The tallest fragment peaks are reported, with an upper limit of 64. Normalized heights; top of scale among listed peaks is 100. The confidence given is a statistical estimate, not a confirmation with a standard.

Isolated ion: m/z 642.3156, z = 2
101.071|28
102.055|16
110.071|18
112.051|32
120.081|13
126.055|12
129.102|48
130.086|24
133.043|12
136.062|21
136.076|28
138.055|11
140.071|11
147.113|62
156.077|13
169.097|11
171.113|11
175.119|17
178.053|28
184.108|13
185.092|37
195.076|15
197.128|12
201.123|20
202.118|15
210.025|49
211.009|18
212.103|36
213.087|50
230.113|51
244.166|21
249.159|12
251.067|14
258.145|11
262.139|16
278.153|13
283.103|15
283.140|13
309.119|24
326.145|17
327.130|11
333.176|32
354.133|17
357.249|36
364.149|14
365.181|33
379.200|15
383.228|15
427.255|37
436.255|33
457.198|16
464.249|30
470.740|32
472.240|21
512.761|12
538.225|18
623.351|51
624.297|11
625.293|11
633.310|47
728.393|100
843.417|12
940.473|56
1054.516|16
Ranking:
  QTNPDPNAIADK	almost certain
PTMs: none
Elemental formula: C53H86N16O21
Error: +1.0 ppm
Intensity explained: 44%
Bond coverage: 7 of 11
Organism: Porites lobata
Measured neutral mass: 1282.617 Da
Order taken from the database: Q1-T2, P6-I9
Fragment assignments: 147.113 (y1); 262.139 (y2); 333.176 (y3); 728.393 (y7); 843.417 (y8); 940.473 (y9); 470.740 (y9++); 1054.516 (y10); 230.113 (b2); 129.102 (y1-H2O); 130.086 (y1-NH3); 212.103 (b2-H2O); 213.087 (b2-NH3); 326.145 (b3-H2O); 327.130 (b3-NH3); 538.225 (b5-H2O); 101.071 (a1); 202.118 (a2); 633.310 (precursor-H2O++); 283.140 (PNA internal)

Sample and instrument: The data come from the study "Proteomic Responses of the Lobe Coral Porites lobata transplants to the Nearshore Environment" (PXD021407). The material is from Porites lobata. Reciprocal transplant experiment with lobe coral colonies from a polluted nearshore site and a less polluted offshore site, testing whether the populations are locally adapted. Fragments of three colonies per population were back- or cross-transplanted for 30 days (4 origin-by-site treatments) and the coral host proteome was compared. Sample conditions: material: coral fragment; extract: host S9 post-mitochondrial protein fraction, tryptic digest. The protease here was trypsin. Measured on Q Exactive (HCD).